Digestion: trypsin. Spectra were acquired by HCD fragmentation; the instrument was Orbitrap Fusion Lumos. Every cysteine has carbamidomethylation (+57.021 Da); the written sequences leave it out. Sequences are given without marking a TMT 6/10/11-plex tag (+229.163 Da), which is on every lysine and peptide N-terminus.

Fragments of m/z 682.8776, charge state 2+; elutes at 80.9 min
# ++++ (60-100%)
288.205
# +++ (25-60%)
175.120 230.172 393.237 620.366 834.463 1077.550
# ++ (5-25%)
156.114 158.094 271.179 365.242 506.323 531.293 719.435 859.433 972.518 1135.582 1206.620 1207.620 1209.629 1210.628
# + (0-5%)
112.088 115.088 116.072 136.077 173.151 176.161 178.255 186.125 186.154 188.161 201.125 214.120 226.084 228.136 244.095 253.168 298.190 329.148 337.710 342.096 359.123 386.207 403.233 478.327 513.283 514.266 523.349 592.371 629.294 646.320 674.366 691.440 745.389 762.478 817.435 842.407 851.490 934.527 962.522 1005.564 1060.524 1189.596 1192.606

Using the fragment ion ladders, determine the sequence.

With a charge of 2+, the precursor at m/z 682.8776 amounts to 1363.741 Da as a neutral molecule.

y-ion series, C-terminus onward, starting at 19.018 (water plus a proton):
y1 175.120: +156.102 = R
y2 288.205: +113.085 = L/I
y3 403.233: +115.028 = D
y4 531.293: +128.060 = Q
y5 646.320: +115.027 = D
y6 745.389: +99.069 = V
y7 859.433: +114.044 = N
y8 972.518: +113.085 = L/I
Whole peptide (MH+) minus the last y ion: 392.23 = Y with the terminal +229.16

b series | from N-terminus | start H+ (1.007):
b1 393.237: +392.230 = Y with the terminal +229.16
b2 506.323: +113.086 = L/I
b3 620.366: +114.043 = N
b4 719.435: +99.069 = V
b5 834.463: +115.028 = D
b6 962.522: +128.059 = Q
b7 1077.550: +115.028 = D
MH+ less water exceeds the last b ion by 269.19, corresponding to possibly L/I + R

It matches YLNVDQDLR, which is 1363.730 Da by calculation. The ladders do not distinguish L from I.

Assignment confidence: very strong
Peak labels: 112.09 [Imm-R-17], 136.08 [Imm-Y], 158.09 [y1-17], 175.12 [y1], 186.13 [int. NV-28], 214.12 [int. NV], 228.14 [int. LN], 230.17 [cleaved tag], 244.10 [int. DQ], 271.18 [y2-17], 288.21 [y2], 329.15 [int. NVD], 359.12 [int. DQD], 365.24 [a1], 386.21 [y3-17], 393.24 [b1], 403.23 [y3], 478.33 [a2], 506.32 [b2], 513.28 [y4-18], 514.27 [y4-17], 531.29 [y4], 592.37 [a3], 620.37 [b3], 629.29 [y5-17], 646.32 [y5], 674.37 [parent-17(2+)], 691.44 [a4], 719.44 [b4], 745.39 [y6], 817.44 [b5-17], 834.46 [b5], 842.41 [y7-17], 859.43 [y7], 934.53 [a6], 962.52 [b6], 972.52 [y8], 1060.52 [b7-17], 1077.55 [b7]